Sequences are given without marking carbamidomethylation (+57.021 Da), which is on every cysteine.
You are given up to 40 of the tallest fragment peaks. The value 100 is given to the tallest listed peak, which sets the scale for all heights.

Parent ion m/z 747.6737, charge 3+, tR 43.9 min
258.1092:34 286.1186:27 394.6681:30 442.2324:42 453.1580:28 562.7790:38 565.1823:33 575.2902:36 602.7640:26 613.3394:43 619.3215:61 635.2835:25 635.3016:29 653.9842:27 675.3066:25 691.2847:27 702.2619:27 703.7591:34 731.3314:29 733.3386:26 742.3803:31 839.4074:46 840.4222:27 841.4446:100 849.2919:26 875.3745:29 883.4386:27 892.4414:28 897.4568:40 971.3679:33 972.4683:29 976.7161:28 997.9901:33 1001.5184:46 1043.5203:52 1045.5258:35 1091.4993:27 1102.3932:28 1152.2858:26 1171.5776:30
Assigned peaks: 442.2324 is y(4); 565.1823 is b(5); 613.3394 is y(5); 742.3803 is y(6); 841.4446 is y(7); 971.3679 is b(9); 1043.5203 is y(9); 1171.5776 is y(10)
Best match: SCTSESTAFVQAMVEK[Carbamyl]SHAK
Confidence: 0.40
Observed mass: 2239.999 Da

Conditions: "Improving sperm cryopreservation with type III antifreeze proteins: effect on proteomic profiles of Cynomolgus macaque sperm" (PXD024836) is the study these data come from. Sample conditions: organism: Macaca fascicularis; material: sperm. Proteins were cut into peptides with trypsin. Instrument for these spectra: timsTOF Pro.